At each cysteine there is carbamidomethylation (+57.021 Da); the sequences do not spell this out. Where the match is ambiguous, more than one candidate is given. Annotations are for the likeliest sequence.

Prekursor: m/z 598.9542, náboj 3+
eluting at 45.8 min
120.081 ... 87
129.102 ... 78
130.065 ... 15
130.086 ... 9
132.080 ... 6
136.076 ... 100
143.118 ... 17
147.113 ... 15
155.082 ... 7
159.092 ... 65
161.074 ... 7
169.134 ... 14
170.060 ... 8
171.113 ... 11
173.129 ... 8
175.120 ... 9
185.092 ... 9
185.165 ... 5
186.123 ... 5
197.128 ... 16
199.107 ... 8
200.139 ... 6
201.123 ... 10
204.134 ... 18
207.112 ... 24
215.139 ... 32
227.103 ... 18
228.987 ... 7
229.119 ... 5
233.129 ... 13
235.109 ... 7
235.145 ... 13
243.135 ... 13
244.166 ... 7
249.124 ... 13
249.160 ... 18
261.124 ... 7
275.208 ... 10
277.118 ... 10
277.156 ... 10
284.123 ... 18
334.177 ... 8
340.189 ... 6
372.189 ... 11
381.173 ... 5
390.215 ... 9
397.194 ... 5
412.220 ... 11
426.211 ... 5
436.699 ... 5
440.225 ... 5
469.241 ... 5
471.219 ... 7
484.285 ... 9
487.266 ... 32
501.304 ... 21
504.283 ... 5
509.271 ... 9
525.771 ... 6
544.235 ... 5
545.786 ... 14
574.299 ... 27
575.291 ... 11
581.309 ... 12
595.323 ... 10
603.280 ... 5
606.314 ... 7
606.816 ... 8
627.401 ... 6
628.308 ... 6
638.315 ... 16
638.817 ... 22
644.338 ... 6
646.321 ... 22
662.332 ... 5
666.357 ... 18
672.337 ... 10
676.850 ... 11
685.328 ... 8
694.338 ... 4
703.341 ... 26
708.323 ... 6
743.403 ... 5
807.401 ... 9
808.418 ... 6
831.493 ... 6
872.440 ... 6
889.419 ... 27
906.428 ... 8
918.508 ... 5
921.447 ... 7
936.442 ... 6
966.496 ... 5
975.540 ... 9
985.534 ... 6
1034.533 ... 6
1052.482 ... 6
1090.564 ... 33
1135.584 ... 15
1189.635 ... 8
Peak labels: 147.113 (y1 +K), 204.134 (y2 +G), 390.215 (y3 +W), 487.266 (y4 +P), 574.299 (y5 +S), 703.341 (y6 +E), 889.419 (y7 +W), 1052.482 (y8 +Y), 235.109 (b2 +AY), 646.321 (b6), 372.189 (b7 2+ +P), 906.428 (b8 +Y), 129.102 (y1-H2O), 130.086 (y1-NH3), 186.123 (y2-H2O), 685.328 (y6-H2O), 436.699 (y7-NH3 2+), 708.323 (y12-NH3 2+), 628.308 (b6-H2O), 207.112 (a2), 284.123 (int PGE), 412.220 (int KPGE), 136.076 (imm(Y)), 159.092 (imm(W))
First choice: AYKPGEPYWESPWGK
P(correct): 99%
PTMs: none
Elemental formula: C87H115N19O23
Theoretical neutral mass: 1793.8413 Da
Precursor mass error: -0.3 ppm
Cleavages seen: 10 of 14
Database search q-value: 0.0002
Observed mass: 1793.841 Da
Order not shown by the fragments: A1-Y2, K3-E6

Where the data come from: Experimental condition: organism: Metallosphaera javensis; material: whole cells; treatment: none (host monoculture). Protein cleavage by trypsin. Peptides were fragmented with HCD and the spectra were recorded on Orbitrap Exploris 480.